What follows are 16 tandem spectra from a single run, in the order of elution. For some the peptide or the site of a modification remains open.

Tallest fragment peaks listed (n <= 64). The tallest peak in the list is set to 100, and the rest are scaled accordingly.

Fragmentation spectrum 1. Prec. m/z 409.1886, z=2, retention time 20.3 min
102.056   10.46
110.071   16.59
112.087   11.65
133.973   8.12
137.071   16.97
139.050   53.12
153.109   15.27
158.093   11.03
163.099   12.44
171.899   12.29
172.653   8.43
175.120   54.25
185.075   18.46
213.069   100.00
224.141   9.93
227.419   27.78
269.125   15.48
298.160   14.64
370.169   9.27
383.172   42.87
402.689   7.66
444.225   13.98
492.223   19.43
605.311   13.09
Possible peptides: no reliable match

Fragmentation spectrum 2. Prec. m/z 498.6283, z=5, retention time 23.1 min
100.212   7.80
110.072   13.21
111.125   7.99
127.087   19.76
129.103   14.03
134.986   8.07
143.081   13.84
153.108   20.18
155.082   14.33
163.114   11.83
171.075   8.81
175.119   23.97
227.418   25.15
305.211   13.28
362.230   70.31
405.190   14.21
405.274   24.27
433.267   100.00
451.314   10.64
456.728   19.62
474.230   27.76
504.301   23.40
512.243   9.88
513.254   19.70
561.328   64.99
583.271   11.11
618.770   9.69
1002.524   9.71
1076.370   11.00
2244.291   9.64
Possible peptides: no reliable match

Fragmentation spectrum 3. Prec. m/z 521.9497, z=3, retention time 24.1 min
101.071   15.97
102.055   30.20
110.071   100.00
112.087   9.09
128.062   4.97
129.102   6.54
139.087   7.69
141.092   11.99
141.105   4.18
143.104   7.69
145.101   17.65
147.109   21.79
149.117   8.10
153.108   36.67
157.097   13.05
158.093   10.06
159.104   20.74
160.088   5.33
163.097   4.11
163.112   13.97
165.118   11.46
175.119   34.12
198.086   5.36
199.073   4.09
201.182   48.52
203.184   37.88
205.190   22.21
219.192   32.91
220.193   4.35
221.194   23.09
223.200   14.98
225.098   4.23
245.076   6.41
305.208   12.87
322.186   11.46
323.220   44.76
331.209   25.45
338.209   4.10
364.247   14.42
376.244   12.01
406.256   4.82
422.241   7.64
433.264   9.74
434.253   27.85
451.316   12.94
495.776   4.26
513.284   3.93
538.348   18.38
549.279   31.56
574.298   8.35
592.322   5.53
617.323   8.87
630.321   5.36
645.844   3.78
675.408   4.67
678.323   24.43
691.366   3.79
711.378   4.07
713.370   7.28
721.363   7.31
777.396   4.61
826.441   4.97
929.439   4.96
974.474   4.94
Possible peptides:
#1 [iTRAQ8plex]-ASEELRQDGVR (prob. 0.90)
Precursor mass error: -3.0 ppm
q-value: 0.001
Residues the ladder does not order: S2-E3, L5-R6, Q7-D8
Annotated peaks: 101.071 -> imm(Q), 102.055 -> imm(E), 112.087 -> imm(R-NH3), 158.093 -> y1-NH3, 175.119 -> y1, 331.209 -> y3, 376.244 -> b1, 422.241 -> y7^2, 495.776 -> b6^2, 574.298 -> y5, 592.322 -> b3, 617.323 -> b8^2, 645.844 -> b9^2, 713.370 -> y6-NH3, 721.363 -> b4, 826.441 -> y7-NH3

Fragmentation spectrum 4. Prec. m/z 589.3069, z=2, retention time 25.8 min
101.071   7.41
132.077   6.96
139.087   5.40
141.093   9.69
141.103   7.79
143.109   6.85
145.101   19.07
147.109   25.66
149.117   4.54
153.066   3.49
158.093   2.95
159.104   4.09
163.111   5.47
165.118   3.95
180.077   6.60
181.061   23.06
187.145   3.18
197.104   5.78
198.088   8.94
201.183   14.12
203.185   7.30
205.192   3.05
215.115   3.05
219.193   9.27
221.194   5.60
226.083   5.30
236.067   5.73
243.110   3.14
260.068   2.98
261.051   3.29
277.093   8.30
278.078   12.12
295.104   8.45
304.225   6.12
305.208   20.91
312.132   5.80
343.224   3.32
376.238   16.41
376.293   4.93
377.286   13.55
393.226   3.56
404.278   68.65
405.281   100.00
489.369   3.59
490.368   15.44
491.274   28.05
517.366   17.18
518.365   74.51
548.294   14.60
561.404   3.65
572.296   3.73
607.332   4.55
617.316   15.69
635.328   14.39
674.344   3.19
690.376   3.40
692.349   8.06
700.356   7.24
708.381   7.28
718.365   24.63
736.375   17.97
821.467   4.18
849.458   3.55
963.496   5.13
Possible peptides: unknown

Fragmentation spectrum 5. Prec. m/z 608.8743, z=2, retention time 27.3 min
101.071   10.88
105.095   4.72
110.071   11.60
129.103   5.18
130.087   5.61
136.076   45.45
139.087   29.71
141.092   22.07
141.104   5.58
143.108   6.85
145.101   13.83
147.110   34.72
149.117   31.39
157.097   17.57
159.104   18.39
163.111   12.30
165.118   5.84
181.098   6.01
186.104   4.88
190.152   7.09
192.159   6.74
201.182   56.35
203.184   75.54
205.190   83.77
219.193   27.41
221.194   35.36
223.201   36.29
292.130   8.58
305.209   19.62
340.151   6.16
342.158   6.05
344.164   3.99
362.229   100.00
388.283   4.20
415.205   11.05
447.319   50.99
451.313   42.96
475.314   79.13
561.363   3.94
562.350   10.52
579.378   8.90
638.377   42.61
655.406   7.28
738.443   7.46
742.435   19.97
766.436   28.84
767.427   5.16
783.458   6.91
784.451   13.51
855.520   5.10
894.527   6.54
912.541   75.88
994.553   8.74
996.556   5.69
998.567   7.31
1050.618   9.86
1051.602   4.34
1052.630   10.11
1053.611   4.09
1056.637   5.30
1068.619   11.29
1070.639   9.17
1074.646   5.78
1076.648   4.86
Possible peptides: unknown

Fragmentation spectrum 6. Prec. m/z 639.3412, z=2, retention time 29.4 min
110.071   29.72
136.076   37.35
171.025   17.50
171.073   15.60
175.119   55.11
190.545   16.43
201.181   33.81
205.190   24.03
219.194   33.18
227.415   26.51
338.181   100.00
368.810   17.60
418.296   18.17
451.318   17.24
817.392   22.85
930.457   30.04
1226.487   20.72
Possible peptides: not identified

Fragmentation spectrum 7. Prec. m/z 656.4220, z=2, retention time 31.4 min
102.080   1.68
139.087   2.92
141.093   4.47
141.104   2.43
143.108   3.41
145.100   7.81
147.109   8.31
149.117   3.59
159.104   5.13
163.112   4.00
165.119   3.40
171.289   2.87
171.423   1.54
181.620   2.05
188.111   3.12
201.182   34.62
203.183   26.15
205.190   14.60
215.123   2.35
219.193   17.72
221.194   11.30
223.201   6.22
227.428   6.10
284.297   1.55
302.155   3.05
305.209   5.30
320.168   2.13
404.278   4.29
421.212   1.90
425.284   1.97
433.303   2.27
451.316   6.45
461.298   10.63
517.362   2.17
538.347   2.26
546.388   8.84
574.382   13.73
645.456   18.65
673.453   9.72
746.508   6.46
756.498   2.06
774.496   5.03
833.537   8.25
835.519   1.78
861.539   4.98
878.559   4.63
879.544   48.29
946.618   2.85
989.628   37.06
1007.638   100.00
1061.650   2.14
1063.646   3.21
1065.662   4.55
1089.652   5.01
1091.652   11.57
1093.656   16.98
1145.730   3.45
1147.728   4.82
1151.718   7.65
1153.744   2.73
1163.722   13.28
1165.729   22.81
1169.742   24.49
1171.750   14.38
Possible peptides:
#1 [iTRAQ8plex]-VLGVTSK[iTRAQ8plex] (prob. 0.80)
#2 something unlisted (prob. 0.20)
Annotated peaks: 305.209 -> cleaved tag, 404.278 -> b1, 433.303 -> y1-H2O, 451.316 -> y1, 517.362 -> b2, 538.347 -> y2, 546.388 -> a3, 574.382 -> b3, 645.456 -> a4, 673.453 -> b4, 746.508 -> a5, 756.498 -> b5-H2O, 774.496 -> b5, 833.537 -> a6, 861.539 -> b6

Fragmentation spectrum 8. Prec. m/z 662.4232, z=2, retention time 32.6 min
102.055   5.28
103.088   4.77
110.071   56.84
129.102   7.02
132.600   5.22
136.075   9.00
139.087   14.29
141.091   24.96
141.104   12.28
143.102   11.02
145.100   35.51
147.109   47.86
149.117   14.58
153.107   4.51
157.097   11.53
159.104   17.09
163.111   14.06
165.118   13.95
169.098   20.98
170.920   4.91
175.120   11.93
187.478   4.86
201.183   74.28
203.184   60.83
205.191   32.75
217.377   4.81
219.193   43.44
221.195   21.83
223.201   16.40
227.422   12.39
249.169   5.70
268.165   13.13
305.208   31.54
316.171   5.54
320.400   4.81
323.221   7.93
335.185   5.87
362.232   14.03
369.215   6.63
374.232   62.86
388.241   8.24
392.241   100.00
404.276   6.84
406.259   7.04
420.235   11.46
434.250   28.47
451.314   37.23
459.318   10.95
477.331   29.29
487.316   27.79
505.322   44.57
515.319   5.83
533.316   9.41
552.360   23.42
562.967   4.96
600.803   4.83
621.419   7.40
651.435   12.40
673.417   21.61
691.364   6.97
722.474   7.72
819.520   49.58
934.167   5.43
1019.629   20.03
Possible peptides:
#1 [iTRAQ8plex]-SIPAVTK[iTRAQ8plex] (prob. 0.90)
Precursor mass error: -4.9 ppm
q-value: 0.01
Residues the ladder does not order: none
Annotated peaks: 268.165 -> internal-PAV, 305.208 -> cleaved tag, 392.241 -> b1, 451.314 -> y1, 477.331 -> a2, 487.316 -> b2-H2O, 505.322 -> b2, 552.360 -> y2, 651.435 -> y3, 673.417 -> b4, 722.474 -> y4, 819.520 -> y5

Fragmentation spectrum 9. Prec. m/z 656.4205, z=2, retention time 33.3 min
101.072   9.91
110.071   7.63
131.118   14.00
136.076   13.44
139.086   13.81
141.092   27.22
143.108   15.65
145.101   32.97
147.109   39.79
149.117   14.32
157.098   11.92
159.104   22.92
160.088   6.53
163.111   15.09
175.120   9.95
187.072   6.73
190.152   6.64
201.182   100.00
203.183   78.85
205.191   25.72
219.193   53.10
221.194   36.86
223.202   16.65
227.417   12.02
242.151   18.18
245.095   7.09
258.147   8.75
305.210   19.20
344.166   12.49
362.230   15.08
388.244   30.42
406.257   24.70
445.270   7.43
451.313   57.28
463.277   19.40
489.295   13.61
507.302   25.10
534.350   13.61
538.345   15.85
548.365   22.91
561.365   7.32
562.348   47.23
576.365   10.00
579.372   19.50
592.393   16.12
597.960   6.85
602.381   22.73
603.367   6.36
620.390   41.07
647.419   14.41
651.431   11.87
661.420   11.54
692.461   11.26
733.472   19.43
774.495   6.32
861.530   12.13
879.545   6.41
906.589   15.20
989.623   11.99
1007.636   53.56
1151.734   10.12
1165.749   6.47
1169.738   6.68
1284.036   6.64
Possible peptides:
#1 [iTRAQ8plex]-TGVVLSK[iTRAQ8plex] (prob. 0.90)
Precursor mass error: -9.0 ppm
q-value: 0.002
Residues the ladder does not order: none
Annotated peaks: 305.210 -> cleaved tag, 406.257 -> b1, 445.270 -> b2-H2O, 451.313 -> y1, 463.277 -> b2, 534.350 -> a3, 538.345 -> y2, 562.348 -> b3, 647.419 -> precursor-H2O^2, 651.431 -> y3, 661.420 -> b4, 733.472 -> y4-NH3, 774.495 -> b5, 861.530 -> b6, 906.589 -> y6

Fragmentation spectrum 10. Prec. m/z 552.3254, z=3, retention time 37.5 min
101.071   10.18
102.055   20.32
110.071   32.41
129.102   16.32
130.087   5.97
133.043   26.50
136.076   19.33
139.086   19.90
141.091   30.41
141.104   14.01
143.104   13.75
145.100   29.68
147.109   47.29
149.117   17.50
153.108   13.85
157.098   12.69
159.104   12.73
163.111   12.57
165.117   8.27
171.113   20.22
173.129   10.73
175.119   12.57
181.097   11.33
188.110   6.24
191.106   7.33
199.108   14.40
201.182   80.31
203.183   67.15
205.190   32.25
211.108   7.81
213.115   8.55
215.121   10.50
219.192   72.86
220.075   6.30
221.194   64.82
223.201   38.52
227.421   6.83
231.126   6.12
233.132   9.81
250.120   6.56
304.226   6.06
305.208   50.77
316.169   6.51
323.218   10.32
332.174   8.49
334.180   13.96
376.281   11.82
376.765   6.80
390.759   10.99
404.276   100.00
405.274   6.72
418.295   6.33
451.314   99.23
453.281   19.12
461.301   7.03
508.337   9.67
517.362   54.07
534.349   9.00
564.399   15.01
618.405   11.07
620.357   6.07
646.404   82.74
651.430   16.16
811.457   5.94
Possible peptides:
#1 [iTRAQ8plex]-VLEPTC[Carbamidomethyl]SIK[iTRAQ8plex] (prob. 0.95)
Precursor mass error: -2.5 ppm
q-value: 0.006
Residues the ladder does not order: P4-T5
Annotated peaks: 102.055 -> imm(E), 133.043 -> imm(C(cam)), 376.281 -> a1, 404.276 -> b1, 451.314 -> y1, 517.362 -> b2, 564.399 -> y2, 618.405 -> a3, 646.404 -> b3, 651.430 -> y3, 811.457 -> y4

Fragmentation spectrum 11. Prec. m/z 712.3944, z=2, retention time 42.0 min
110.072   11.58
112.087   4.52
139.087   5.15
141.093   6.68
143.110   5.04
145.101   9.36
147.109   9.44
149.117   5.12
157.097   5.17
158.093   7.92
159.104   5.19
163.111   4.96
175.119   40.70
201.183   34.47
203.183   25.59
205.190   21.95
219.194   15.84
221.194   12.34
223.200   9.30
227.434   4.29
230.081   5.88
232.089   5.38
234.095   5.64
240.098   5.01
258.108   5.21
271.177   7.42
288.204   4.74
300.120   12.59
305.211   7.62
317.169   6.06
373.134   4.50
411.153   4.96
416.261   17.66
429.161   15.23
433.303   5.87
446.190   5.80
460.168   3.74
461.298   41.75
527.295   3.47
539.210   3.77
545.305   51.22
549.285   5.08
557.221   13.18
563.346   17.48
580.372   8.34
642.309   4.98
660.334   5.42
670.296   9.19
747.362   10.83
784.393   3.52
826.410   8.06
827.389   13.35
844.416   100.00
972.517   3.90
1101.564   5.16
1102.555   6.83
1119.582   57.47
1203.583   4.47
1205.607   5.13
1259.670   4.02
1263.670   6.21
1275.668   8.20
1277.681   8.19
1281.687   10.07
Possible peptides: no confident match

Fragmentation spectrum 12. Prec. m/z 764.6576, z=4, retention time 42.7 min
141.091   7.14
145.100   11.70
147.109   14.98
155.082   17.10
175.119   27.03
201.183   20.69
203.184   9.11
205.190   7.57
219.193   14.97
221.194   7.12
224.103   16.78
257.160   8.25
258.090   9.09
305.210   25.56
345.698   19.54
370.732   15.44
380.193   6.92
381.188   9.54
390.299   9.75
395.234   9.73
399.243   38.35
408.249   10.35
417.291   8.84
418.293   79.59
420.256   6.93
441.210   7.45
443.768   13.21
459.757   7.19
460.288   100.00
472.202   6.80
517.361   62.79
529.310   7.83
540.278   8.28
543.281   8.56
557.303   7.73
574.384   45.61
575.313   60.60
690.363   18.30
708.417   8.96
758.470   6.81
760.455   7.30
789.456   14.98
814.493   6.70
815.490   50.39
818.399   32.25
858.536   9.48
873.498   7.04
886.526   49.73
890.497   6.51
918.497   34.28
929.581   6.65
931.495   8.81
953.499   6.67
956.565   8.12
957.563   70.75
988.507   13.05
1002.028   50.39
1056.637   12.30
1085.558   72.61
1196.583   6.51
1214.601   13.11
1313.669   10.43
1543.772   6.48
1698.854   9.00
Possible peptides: unidentified

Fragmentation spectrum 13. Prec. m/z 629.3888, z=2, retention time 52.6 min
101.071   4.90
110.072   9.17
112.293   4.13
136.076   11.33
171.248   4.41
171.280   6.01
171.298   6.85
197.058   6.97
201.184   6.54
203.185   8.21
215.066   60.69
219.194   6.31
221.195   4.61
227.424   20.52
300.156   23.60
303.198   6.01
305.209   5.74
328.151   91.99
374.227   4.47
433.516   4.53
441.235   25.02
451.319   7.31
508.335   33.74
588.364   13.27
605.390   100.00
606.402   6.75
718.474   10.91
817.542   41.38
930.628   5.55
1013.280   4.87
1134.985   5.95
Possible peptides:
#1 [Acetyl]-STPVLLPGK[iTRAQ8plex] (prob. 0.65)
#2 [Acetyl]-STPLVLPGK[iTRAQ8plex] (prob. 0.15)
#3 something unlisted (prob. 0.20)
The order of two neighbouring residues is in doubt.
Annotated peaks for the leading candidate: 300.156 -> a3, 328.151 -> b3, 451.319 -> y1, 508.335 -> y2, 588.364 -> y3-NH3, 605.390 -> y3, 718.474 -> y4, 930.628 -> y6

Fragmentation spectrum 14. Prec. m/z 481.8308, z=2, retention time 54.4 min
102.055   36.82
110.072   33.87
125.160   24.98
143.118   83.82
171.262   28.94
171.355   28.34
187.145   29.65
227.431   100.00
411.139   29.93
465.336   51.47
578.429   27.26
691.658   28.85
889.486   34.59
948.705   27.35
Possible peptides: no peptide assigned

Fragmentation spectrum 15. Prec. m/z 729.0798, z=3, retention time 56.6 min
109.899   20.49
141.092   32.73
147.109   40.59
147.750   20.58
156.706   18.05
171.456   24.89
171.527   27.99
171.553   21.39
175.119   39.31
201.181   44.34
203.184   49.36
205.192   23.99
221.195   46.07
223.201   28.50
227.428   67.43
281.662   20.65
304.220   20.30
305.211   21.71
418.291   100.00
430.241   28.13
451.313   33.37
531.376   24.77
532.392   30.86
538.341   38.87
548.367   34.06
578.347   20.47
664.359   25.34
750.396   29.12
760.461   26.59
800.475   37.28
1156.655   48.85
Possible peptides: none found

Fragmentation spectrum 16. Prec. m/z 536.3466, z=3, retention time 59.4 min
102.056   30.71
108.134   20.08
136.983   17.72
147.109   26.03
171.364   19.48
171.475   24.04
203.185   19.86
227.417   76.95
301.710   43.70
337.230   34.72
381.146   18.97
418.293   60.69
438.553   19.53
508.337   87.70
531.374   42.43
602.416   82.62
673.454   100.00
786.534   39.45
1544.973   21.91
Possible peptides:
#1 [iTRAQ8plex]-ILAALEALGK[iTRAQ8plex] (prob. 0.95)
Precursor mass error: -6.2 ppm
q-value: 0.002
Residues the ladder does not order: E6-L8, G9-K10
Annotated peaks: 102.056 -> imm(E), 418.293 -> b1, 508.337 -> y2, 531.374 -> b2, 602.416 -> b3, 673.454 -> b4, 786.534 -> b5

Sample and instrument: Taxon: Capra hircus. Recorded for this sample: strain: Anhui white goat; material: ovary; itraq mix: prepubertal and pubertal ovaries. The digest was prepared with trypsin. The measurements were made on Q Exactive HF.